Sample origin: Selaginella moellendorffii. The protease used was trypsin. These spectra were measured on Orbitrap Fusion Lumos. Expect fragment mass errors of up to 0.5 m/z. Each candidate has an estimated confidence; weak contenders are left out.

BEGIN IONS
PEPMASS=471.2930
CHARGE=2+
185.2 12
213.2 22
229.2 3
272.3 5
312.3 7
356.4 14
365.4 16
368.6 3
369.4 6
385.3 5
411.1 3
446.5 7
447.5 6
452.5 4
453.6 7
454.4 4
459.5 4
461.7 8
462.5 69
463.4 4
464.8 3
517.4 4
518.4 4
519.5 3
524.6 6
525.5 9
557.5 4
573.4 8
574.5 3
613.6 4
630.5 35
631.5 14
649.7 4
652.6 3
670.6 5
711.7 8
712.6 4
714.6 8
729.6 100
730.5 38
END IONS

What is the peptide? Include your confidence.
LVVGTSLPR 99%

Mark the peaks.
185.2 [a_2]; 213.2 [b_2]; 272.3 [y_2]; 312.3 [b_3]; 356.4 [y_7-18(2+)]; 365.4 [y_7(2+)]; 369.4 [b_4]; 385.3 [y_3]; 452.5 [b_5-18]; 462.5 [parent-18(2+)]; 557.5 [b_6]; 573.4 [y_5]; 574.5 [y_5 iso1]; 630.5 [y_6]; 631.5 [y_6 iso1]; 652.6 [b_7-18]; 670.6 [b_7]; 729.6 [y_7]; 730.5 [y_7 iso1]